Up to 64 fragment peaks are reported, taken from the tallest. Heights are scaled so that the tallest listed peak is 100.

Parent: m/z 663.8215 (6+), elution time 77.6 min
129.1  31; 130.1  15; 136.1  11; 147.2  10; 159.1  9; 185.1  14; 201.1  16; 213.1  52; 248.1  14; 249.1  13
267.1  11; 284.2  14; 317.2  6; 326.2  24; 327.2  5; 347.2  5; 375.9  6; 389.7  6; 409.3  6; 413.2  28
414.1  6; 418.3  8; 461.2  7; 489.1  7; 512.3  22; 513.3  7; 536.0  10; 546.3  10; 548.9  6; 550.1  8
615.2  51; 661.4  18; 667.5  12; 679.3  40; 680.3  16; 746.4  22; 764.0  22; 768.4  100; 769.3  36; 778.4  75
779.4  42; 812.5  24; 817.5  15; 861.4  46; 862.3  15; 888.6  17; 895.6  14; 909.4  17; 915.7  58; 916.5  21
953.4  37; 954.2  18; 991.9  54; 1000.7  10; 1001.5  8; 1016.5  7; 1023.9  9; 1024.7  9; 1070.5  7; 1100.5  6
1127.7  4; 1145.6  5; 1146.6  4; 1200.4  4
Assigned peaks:
- 129.1: y1-H2O
- 136.1: imm Y
- 147.2: y1
- 159.1: imm W
- 248.1: y2
- 267.1: b2
- 347.2: y3
- 389.7: b6++
- 409.3: y8++
- 418.3: y4
- 546.3: y5
- 667.5: y18+++
- 679.3: b5
- 680.3: b5 13C
- 746.4: y7
- 778.4: b6
- 779.4: b6 13C
- 817.5: y8
- 861.4: y22+++
- 888.6: y9
- 909.4: b7
- 915.7: y23+++
- 953.4: y24+++
- 1000.7: y18++
- 1016.5: y10
- 1023.9: y26+++
- 1100.5: y28+++
- 1145.6: y11
Top candidate: EHPWEVMPDLYFYRDPEEIEKEEQAAAEKAVTK, probability 99%
Calculated monoisotopic mass: 3976.8829 Da
Matched intensity: 45%
Cleavages seen: 18 of 32
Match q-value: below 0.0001
Source protein: Small ribosomal subunit protein uS2 (Rpsa, P14206)
Position in protein: 192-224
Organism: Mus musculus

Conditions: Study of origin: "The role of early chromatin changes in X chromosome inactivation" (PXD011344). Derived from Mus musculus. Conditions of this sample: strain: TX1072 female embryonic stem cell line or derived clone; material: embryonic stem cell nuclear extract; extract: anti-FLAG immunoprecipitation, on-bead digest. The digestion used trypsin. Measured on Orbitrap Fusion (HCD). Fragment masses are of low resolution, good to about 0.5 m/z.